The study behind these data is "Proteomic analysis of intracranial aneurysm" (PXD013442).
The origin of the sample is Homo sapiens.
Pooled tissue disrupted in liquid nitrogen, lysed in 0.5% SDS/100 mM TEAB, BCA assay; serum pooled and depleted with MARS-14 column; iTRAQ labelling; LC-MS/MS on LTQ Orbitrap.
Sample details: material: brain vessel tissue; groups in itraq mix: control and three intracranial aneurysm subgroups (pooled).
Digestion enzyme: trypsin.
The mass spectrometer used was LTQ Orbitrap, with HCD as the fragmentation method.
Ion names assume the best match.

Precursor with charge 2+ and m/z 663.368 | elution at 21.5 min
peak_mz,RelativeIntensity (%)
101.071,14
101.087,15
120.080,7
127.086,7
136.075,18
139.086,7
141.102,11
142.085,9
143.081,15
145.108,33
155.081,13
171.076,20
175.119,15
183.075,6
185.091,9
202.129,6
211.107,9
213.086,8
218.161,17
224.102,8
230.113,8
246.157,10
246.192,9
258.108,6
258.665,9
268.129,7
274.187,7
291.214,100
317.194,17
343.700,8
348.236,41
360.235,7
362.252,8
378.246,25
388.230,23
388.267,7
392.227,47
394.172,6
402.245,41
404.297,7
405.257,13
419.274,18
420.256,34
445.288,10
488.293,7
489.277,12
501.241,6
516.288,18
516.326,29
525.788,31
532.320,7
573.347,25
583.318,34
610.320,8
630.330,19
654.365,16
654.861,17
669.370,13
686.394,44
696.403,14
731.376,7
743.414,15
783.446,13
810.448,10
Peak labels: y1 +K(itraq4) 291.21; y2 +E 420.26; y3 +Y 583.32; y4 +L 696.40; y5 +N 810.45; b1 +(itraq4)-T 246.16; b2 +A 317.19; b3 +A 388.23; b4 +Q 516.29; b5 +N 630.33; b6 +L 743.41; y1-NH3 274.19; y2-H2O 402.25; a1 218.16; a3 360.24; a4 488.29; prec-H2O^2+ 654.37; Q immonium 101.07; Y immonium 136.08; intact tag 145.11; prec-H2O^2+ M+1 654.86
Candidate peptides:
1. (itraq4)-TAAQNLYEK(itraq4) (99%)
Calculated monoisotopic mass: 1324.7231 Da
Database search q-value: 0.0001
Source protein: Apolipoprotein C-II (APOC2, P02655)